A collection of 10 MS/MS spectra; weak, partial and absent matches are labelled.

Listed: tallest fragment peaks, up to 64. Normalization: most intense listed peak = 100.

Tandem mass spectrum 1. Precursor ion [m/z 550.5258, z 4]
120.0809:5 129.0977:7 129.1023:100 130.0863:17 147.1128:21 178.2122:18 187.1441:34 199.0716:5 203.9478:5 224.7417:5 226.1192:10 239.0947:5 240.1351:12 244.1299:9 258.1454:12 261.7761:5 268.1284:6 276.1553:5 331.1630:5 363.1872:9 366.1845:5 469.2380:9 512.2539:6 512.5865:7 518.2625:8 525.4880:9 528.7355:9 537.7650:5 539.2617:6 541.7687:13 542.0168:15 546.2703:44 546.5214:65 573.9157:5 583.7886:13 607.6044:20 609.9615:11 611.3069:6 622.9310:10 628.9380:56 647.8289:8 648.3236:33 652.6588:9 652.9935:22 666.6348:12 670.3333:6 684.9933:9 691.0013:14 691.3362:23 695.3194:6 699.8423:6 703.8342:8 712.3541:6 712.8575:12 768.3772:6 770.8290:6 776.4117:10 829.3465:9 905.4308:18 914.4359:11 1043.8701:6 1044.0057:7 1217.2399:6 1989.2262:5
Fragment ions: -
First choice: no confident match

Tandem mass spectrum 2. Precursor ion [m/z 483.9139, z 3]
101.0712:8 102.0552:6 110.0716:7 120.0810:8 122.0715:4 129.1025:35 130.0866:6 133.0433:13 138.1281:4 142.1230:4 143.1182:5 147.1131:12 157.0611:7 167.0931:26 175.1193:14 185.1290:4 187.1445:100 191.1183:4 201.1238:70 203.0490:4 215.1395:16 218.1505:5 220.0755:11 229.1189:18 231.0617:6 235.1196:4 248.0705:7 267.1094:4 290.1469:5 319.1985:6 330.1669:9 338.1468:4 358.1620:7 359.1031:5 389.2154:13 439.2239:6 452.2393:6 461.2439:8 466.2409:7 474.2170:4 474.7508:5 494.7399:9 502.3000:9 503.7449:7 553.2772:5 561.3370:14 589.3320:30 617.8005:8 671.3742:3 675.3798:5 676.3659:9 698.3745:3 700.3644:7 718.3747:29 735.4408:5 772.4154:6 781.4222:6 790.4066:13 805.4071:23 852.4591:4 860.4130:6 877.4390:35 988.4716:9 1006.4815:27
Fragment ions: -
First choice: unassigned

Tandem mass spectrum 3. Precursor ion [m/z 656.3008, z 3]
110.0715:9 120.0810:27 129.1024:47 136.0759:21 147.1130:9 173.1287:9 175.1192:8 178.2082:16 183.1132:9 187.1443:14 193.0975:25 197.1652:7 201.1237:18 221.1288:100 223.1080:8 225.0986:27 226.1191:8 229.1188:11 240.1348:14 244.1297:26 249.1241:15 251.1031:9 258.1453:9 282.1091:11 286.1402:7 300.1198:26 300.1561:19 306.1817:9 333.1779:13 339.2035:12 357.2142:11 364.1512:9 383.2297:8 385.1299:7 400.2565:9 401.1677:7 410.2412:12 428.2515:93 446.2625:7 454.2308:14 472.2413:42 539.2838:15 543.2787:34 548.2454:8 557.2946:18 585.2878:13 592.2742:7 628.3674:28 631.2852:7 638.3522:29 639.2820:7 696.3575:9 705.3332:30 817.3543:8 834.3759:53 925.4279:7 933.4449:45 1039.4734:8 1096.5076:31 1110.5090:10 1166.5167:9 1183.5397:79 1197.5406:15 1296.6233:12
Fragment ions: -
First choice: no reliable match

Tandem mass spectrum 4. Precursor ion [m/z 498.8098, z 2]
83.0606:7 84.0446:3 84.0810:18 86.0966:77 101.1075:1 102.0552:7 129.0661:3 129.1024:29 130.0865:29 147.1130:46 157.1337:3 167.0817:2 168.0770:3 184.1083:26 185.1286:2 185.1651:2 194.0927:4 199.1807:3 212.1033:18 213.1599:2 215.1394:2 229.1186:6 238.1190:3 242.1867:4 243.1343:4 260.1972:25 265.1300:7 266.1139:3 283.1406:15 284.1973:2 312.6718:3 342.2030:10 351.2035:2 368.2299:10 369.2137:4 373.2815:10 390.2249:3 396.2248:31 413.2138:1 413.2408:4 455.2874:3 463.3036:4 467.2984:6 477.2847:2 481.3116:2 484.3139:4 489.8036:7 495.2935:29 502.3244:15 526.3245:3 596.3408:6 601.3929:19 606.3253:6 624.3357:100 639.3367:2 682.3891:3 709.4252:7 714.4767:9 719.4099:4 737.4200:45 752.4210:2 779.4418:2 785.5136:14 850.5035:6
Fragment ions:
y1	147.11
y2	260.20
y3	373.28
y4	502.32
b4	495.29
b5	624.34
b5^2+	312.67
b6	737.42
b6^2+	369.21
b7	850.50
y1-H2O	129.10
y1-NH3	130.09
y2-H2O	242.19
y4-H2O	484.31
b4-H2O	477.28
b5-H2O	606.33
b6-H2O	719.41
a1	129.07
a4	467.30
a5	596.34
a6	709.43
precursor-H2O^2+	489.80
int EL-CO	215.14
int EL	243.13
E-H2O immonium	84.04
K-NH3 immonium	84.08
L/I immonium	86.10
K immonium	101.11
E immonium	102.06
First choice: (ac)-NPIKELLK 95%
Intensity explained: 69%
Bond coverage: 4 of 7

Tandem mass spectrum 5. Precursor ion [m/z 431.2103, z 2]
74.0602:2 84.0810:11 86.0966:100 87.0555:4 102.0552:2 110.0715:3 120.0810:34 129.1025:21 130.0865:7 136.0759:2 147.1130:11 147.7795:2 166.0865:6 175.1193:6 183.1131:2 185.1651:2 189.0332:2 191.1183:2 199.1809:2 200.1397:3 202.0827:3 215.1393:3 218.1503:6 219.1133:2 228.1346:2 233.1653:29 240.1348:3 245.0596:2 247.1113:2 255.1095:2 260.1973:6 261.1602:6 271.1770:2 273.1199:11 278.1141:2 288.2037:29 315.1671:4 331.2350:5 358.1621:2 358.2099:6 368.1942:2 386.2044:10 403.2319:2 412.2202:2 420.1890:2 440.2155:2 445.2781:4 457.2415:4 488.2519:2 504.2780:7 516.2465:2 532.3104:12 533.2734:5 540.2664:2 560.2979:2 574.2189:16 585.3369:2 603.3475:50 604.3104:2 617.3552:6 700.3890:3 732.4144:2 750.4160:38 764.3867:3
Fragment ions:
y1	175.12
y2	288.20
y3	403.23
b2	202.08
b3	273.12
y2-NH3	271.18
y3-NH3	386.20
b3-H2O	255.11
L/I immonium	86.10
N immonium	87.06
First choice: SNAWN(deam)LR 90%
Intensity explained: 32%
Bond coverage: 5 of 6

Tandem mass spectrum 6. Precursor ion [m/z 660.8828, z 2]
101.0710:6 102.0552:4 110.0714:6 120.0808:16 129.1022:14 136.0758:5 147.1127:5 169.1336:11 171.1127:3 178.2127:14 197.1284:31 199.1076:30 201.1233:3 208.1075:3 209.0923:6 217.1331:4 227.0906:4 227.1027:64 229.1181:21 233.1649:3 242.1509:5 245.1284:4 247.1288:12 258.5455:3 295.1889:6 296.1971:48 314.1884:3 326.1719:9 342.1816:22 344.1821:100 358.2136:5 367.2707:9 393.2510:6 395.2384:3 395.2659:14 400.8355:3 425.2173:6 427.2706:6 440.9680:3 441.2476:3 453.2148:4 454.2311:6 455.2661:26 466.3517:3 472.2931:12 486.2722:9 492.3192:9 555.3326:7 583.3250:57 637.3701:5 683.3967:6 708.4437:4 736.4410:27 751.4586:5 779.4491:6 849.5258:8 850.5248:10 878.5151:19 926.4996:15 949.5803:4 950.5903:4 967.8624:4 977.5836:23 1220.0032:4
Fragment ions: -
First choice: unknown

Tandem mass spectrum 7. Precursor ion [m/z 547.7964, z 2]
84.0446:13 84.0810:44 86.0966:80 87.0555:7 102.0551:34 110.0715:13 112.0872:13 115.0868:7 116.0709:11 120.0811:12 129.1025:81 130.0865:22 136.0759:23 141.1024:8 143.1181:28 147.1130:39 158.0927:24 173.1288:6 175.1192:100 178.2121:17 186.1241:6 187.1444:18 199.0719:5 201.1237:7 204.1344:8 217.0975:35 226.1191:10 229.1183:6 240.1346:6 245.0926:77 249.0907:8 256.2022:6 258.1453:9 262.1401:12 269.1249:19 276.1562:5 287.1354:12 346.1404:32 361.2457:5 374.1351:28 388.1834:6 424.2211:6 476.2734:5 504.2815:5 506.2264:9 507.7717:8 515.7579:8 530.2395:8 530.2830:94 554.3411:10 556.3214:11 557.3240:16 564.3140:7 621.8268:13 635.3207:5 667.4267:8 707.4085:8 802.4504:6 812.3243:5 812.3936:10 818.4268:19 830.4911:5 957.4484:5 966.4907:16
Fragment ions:
y1	147.11
y2	204.13
y4	424.22
y7	707.41
y10	966.49
b2	186.12
b4	388.18
y1-H2O	129.10
y1-NH3	130.09
K-NH3 immonium	84.08
L/I immonium	86.10
Y immonium	136.08
First choice: KGSN(deam)GILGYGK 99%
Intensity explained: 28%
Bond coverage: 6 of 10

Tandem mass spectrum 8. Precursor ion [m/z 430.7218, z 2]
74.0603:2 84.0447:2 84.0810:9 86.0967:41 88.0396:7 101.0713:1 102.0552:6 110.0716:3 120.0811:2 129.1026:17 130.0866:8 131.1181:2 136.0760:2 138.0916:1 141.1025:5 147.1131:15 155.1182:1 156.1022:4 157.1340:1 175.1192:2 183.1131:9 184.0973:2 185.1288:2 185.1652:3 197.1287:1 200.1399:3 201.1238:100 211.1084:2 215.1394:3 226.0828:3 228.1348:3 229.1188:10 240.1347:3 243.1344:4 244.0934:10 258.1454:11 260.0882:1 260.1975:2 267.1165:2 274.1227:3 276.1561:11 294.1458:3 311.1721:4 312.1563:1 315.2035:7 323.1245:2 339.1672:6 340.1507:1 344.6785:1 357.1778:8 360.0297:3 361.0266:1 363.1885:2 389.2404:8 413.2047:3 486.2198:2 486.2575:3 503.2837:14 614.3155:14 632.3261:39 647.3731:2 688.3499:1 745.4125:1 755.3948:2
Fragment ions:
y1	147.11
y2	276.16
y3	389.24
y4	503.28
y5	632.33
y6	745.41
b2	229.12
y1-H2O	129.10
y1-NH3	130.09
y2-H2O	258.15
y4-NH3	486.26
y5-H2O	614.32
b2-H2O	211.11
b3-H2O	340.15
a1	88.04
a2	201.12
int NL-CO	200.14
int LE-CO	215.14
int EN-H2O	226.08
int NL	228.13
int LE	243.13
int EN	244.09
int LEN-H2O	339.17
int LEN	357.18
int ENLE	486.22
E-H2O immonium	84.04
K-NH3 immonium	84.08
L/I immonium	86.10
E immonium	102.06
First choice: N(deam)LENLEK 98%
Intensity explained: 81%
Bond coverage: 6 of 6

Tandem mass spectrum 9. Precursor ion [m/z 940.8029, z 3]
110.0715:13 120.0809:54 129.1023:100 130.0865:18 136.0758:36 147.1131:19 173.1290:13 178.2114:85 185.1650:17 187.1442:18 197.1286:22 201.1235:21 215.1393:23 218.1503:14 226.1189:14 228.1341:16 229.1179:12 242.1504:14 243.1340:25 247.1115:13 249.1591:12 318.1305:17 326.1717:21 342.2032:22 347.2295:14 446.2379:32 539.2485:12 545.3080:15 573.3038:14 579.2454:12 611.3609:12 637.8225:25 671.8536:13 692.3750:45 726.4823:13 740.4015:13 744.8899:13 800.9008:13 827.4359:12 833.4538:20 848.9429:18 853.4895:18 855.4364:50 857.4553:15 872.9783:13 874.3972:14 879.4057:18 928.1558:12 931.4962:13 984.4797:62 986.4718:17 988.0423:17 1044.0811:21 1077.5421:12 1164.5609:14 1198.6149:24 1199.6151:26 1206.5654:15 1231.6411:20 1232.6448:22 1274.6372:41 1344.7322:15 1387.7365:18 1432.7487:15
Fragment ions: -
First choice: no confident match

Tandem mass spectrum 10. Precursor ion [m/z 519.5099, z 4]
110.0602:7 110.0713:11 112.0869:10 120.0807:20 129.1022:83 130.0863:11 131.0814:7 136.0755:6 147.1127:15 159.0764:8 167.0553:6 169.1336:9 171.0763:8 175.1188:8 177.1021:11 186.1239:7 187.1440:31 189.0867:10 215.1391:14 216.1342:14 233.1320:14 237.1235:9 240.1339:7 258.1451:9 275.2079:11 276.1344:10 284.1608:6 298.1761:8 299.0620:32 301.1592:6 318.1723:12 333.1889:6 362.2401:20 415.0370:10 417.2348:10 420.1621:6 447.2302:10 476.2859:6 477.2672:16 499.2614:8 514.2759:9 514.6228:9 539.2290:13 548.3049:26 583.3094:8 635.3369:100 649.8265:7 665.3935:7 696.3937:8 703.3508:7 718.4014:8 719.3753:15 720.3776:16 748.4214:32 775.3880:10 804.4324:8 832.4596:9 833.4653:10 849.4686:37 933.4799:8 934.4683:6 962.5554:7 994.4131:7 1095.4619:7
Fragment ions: -
First choice: no confident match

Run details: The origin of the sample is Borreliella burgdorferi. Proteome resource for common Borrelia burgdorferi isolates, built from total proteome, secretome and membrane proteome datasets of laboratory and infective isolates grown under different conditions. These runs cover B31 in stationary phase, surface-biotinylated membrane proteome of B31-5A4, and a high pH fractionated total proteome of B31-5A4.